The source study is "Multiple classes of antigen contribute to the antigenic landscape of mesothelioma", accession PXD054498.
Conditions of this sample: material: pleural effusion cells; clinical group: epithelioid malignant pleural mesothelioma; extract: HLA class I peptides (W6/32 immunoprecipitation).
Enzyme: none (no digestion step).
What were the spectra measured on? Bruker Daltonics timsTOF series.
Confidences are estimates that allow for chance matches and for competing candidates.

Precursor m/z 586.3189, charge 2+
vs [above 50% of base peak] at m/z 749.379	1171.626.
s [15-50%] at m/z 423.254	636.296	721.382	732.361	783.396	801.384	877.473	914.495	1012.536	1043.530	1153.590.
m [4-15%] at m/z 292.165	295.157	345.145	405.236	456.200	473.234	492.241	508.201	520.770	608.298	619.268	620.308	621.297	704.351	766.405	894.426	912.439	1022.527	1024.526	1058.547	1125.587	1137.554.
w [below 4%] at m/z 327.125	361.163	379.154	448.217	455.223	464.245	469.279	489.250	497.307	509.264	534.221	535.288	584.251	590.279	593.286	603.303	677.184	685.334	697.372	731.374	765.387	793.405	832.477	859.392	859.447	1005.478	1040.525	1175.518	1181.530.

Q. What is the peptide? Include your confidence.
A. KESQYIKYL
Chance of being right: 99%

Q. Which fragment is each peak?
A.
292.165 → int. KY
295.157 → y2
379.154 → int. SQY
423.254 → y3
455.223 → b4-H2O
456.200 → b4-NH3
473.234 → b4
492.241 → int. SQYI
508.201 → int. ESQY
520.770 → b8++
608.298 → a5
619.268 → b5-NH3
636.296 → b5
721.382 → a6
731.374 → b6-H2O
732.361 → b6-NH3
749.379 → b6
859.447 → b7-H2O
877.473 → b7
914.495 → y7
1012.536 → a8
1022.527 → b8-H2O
1040.525 → b8
1043.530 → y8
1171.626 → prec

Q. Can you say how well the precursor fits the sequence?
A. Expected m/z 586.3215; deviation -4.5 ppm.

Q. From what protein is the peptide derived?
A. Amyloid beta A4 precursor protein-binding family B member 1-interacting protein (APBB1IP, Q7Z5R6), residues 391 to 399.

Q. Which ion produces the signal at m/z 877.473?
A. m/z 877.473 is assigned as b7, that is, the first 7 residues (KESQYIK), charge 1+.